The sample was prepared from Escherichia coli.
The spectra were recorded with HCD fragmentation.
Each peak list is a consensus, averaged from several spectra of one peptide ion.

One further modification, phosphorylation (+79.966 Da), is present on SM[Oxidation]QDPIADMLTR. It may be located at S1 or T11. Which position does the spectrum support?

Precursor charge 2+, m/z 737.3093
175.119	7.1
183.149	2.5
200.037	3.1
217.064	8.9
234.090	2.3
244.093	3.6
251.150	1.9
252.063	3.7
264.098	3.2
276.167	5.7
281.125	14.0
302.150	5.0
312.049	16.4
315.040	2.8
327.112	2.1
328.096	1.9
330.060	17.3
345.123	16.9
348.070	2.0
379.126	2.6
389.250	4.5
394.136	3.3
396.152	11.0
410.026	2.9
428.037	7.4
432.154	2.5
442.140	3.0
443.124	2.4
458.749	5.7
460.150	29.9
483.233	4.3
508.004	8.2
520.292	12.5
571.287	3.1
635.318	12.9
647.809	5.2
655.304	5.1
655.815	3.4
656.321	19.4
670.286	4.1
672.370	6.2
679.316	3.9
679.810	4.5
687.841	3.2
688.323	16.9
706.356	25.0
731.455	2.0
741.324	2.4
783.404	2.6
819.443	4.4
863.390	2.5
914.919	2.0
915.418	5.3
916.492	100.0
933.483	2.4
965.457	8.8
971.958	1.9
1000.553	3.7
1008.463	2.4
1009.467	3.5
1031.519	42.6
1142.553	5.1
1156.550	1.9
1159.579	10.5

Take y6 at 706.356, y8 at 916.492 and y9 at 1031.519: this evidence fits S1 and not T11. Assigned site S1: S[Phospho]M[Oxidation]QDPIADMLTR.

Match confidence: confident
Annotation:
y1	175.119
y2	276.167
y3	389.250
y4	520.292
y5	635.318
y6	706.356
y7	819.443
y8	916.492
y8++	458.749
y9	1031.519
y10	1159.579
b2	315.040
y10-NH3	1142.553
y10-H2O++	571.287
b2-H3PO4	217.064
b3-H3PO4	345.123
b4-H3PO4	460.150
b6-H3PO4	670.286
b7-H3PO4	741.324
p-H3PO4++	688.323
internal-QD	244.093